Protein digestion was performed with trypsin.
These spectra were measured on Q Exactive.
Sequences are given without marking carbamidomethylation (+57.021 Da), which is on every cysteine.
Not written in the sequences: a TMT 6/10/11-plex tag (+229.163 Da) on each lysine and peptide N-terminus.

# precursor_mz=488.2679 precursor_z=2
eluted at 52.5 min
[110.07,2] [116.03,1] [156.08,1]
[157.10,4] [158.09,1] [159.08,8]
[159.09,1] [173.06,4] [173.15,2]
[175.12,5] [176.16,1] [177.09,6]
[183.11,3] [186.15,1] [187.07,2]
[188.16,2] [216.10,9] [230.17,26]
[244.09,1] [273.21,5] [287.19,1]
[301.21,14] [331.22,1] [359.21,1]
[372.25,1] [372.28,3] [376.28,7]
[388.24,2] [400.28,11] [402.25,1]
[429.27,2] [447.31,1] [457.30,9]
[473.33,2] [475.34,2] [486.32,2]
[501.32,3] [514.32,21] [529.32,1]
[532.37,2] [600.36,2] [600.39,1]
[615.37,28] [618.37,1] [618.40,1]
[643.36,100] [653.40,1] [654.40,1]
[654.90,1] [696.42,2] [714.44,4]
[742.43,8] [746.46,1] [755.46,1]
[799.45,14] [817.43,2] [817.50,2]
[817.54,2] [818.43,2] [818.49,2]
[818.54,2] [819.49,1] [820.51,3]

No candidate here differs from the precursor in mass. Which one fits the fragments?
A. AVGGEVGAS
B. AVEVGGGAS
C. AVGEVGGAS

Best fit: A

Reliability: confident
Labelled peaks:
- y2 +AS, 177.09
- b1 +A, 301.21
- b2 +V, 400.28
- b3 +G, 457.30
- b4 +G, 514.32
- b5 +E, 643.36
- b6 +V, 742.43
- b7 +G, 799.45
- y2-H2O, 159.08
- y3-H2O, 216.10
- a1, 273.21
- a2, 372.28
- a4, 486.32
- a5, 615.37
- a6, 714.44
- internal VG, 157.10
- internal GE, 187.07
- internal GGE, 244.09
- tag ion, 230.17